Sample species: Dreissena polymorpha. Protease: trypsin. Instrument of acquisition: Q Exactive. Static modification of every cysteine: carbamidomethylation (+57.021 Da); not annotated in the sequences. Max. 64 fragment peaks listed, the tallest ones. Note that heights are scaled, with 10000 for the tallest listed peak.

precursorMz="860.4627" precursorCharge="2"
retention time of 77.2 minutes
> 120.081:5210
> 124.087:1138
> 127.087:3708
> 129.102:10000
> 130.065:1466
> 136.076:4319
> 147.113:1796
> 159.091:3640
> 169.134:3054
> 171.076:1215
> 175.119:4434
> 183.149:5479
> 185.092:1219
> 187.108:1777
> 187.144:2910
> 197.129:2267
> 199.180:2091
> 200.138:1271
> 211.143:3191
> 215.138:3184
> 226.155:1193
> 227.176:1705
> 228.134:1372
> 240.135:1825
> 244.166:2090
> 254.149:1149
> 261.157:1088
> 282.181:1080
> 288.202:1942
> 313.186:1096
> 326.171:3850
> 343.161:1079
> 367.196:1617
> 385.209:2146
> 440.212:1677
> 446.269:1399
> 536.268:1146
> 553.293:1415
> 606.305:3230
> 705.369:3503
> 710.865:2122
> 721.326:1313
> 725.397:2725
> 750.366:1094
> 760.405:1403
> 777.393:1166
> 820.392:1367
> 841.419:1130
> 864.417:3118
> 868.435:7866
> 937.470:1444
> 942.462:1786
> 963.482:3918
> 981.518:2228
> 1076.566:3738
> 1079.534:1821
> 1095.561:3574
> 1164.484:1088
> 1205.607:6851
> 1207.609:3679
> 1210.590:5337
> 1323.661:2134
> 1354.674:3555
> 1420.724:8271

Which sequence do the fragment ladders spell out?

With a charge of 2+, the precursor at m/z 860.4627 amounts to 1718.911 Da as a neutral molecule.

y series, C-terminal end first, starting from the mass of water plus a proton (19.018):
y1 175.119: +156.101 = R
y2 288.202: +113.083 = L/I
y4 446.269: +158.067 = a gap (could be A + S, or G + T, in either order)
y5 606.305: +160.036 = C(+57.02)
y6 705.369: +99.064 = V
y7 868.435: +163.066 = Y
y8 981.518: +113.083 = L/I
y9 1095.561: +114.043 = N
y10 1210.590: +115.029 = D
y11 1323.661: +113.071 = L/I
y12 1420.724: +97.063 = P
From the end of the y ladder to the whole peptide (MH+): 299.19 = unidentified residues

Partial sequence: <299.19>PLDNLYVC<158.067>LR. Read L as L or I.

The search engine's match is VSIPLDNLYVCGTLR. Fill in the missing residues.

VSI accounts for the 299.19 gap (calc. 299.185).
GT accounts for the 158.067 gap (calc. 158.069).
Its calculated mass is 1718.903 Da, and the precursor gives 1718.911.

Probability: 0.99
Peak annotations: 1420.724 y12+, 868.435 y7+, 1210.590 y10+, 175.119 y1+, 136.076 immonium Y, 326.171 PLD internal, 1095.561 y9+, 705.369 y6+, 606.305 y5+, 981.518 y8+, 1323.661 y11+, 710.865 y12++, 288.202 y2+, 187.108 b2+, 440.212 PLDN internal, 553.293 PLDNL internal, 446.269 y4+, 282.181 b3-H2O+, 343.161 LDN internal